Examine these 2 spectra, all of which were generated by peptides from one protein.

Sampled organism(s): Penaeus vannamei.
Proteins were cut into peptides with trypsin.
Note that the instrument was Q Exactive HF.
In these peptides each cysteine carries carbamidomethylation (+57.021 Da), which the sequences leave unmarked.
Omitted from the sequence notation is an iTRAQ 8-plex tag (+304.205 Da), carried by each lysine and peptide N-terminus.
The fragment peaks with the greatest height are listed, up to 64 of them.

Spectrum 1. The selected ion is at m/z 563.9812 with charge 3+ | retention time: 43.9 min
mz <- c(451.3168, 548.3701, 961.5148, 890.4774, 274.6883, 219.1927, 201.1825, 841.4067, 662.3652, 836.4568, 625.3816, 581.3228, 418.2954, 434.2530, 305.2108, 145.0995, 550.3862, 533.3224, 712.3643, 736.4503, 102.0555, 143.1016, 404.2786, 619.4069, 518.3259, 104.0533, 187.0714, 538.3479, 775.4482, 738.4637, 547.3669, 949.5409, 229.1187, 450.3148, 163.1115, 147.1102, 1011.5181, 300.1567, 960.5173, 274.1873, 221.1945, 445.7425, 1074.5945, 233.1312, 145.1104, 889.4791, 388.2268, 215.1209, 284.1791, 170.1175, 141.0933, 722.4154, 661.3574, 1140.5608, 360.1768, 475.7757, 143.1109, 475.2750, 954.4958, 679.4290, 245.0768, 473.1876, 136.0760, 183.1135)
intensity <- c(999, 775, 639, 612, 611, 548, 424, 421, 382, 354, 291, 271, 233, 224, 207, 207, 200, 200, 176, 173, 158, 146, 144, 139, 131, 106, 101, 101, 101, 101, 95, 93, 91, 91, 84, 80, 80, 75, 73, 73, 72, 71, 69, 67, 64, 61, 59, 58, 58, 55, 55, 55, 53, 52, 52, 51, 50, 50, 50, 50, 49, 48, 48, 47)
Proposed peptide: EFMELGEVK, probability 99%
Peak annotations: {"451.3168": "y1", "550.3862": "y2", "679.4290": "y3", "736.4503": "y4", "434.2530": "b1", "581.3228": "b2", "712.3643": "b3", "841.4067": "b4", "954.4958": "b5", "1011.5181": "b6", "1140.5608": "b7", "300.1567": "internal ELG", "102.0555": "imm E", "104.0533": "imm M", "305.2108": "whole tag"}
Probable co-eluting peptide: VNFGNIISSK (3+, m/z 563.01): b2 518.3259, y2 538.3479, y3 625.3816, b4 722.4154, y4 738.4637, b5 836.4568, b6 949.5409

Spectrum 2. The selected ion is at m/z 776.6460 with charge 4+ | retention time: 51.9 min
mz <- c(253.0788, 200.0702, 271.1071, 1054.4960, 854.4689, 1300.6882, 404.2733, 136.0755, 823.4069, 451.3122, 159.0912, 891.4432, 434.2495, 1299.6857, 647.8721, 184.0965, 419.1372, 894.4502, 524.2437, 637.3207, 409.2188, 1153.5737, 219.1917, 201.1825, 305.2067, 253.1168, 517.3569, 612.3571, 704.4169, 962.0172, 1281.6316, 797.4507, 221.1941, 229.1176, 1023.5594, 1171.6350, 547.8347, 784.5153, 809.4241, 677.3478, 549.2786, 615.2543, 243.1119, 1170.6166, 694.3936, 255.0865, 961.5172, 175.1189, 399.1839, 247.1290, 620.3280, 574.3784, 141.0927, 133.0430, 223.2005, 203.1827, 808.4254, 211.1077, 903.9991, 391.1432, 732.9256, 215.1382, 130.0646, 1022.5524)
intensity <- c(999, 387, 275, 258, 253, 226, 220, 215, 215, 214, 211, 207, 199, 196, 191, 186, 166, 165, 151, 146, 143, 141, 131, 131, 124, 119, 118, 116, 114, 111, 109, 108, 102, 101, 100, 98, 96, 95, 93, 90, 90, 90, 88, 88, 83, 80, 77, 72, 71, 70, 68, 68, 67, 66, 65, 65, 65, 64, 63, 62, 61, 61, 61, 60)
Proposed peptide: EDIKEALGENVDQCAWIDFSR, probability 99%
Peak annotations: {"175.1189": "y1", "409.2188": "y3", "524.2437": "y4", "637.3207": "y5", "823.4069": "y6", "894.4502": "y7", "434.2495": "b1", "549.2786": "b2", "547.8347": "b4 2+", "612.3571": "b5 2+", "647.8721": "b6 2+", "704.4169": "b7 2+", "732.9256": "b8 2+", "797.4507": "b9 2+", "854.4689": "b10 2+", "903.9991": "b11 2+", "961.5172": "b12 2+", "133.0430": "imm C(cam)", "159.0912": "imm W", "962.0172": "b12 2+ isotope"}

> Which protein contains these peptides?
Putative la protein-like (C7M84_008248, A0A3R7R0A4).

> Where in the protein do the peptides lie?
EFMELGEVK (181-189), EDIKEALGENVDQCAWIDFSR (259-279).

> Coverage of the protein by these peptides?
Coverage by residue: 30 of 335 (9%).